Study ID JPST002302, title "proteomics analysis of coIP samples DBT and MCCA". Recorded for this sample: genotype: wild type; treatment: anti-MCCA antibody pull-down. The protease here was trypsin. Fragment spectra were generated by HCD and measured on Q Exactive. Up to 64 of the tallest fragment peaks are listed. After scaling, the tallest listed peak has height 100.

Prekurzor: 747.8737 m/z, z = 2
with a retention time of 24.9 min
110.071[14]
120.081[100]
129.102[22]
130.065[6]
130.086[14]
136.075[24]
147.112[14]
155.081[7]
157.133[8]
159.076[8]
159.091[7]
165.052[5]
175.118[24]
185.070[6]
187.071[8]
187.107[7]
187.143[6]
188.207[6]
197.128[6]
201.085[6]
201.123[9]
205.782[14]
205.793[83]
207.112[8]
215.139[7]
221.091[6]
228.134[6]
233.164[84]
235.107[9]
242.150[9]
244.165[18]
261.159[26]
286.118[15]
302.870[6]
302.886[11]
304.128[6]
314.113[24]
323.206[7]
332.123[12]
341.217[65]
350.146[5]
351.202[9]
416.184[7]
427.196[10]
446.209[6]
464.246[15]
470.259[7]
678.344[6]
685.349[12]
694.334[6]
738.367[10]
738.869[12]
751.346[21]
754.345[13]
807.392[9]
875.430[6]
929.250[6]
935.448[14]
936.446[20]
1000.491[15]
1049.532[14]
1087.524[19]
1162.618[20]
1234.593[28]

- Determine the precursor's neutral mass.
  With 1.00728 as the proton mass, (m/z − 1.00728) × 2 = 1493.733 Da.

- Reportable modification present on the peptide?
  No.

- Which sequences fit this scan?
  FIFSSDITNEPPK
Confidence: 99%

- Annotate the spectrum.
  y1 at 147.112, y2 at 244.165, y3 at 341.217, y4 at 470.259, y6 at 685.349, y9 at 1000.491, y10 at 1087.524, y11 at 1234.593, b2 at 261.159, y1-H2O at 129.102, y1-NH3 at 130.086, y3-H2O at 323.206, a2 at 233.164, precursor-H2O++ at 738.869, int(IT-CO) at 187.143, int(IT-H2O) at 197.128, int(FS-CO) at 207.112, int(IT) at 215.139, int(FS) at 235.107, immonium F at 120.081

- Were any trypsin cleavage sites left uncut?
  No.

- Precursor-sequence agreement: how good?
  From the calculated m/z, 747.8774, an error of -4.9 ppm follows.

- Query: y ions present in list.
  y1, y2, y3, y4, y6, y9, y10 and y11.

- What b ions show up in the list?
  b2.